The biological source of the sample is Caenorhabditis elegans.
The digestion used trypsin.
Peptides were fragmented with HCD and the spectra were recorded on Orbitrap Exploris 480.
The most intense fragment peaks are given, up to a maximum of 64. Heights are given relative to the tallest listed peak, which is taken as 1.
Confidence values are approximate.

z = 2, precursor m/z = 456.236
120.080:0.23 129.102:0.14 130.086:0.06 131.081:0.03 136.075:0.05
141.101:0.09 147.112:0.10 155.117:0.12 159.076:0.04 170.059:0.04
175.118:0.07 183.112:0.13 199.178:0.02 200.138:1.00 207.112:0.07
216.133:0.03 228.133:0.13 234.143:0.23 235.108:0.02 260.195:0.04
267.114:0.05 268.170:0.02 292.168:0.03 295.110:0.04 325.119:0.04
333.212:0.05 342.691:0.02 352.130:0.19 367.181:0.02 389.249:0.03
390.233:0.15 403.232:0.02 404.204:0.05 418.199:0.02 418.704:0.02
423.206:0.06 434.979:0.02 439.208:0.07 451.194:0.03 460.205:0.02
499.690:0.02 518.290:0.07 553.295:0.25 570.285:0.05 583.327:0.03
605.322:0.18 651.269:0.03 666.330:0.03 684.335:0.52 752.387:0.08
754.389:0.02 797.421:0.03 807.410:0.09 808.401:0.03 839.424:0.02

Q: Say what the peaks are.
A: 129.102 is y1-H2O, 130.086 is y1-NH3, 136.075 is imm. Y, 147.112 is y1, 200.138 is a2, 216.133 is y2-H2O, 228.133 is b2, 234.143 is y2, 267.114 is internal MY-CO, 295.110 is internal MY, 333.212 is y3, 352.130 is internal MYG, 390.233 is y4, 553.295 is y5, 666.330 is y6-H2O, 684.335 is y6, 797.421 is y7

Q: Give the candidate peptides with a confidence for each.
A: NIMYGVSK
Posterior probability: 0.99

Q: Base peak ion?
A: m/z 200.138 is a2: the first 2 residues (NI), charge 1+, minus CO.

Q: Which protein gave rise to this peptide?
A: P-granule-associated protein deps-1 (deps-1, Q9N303), residues 44 to 51.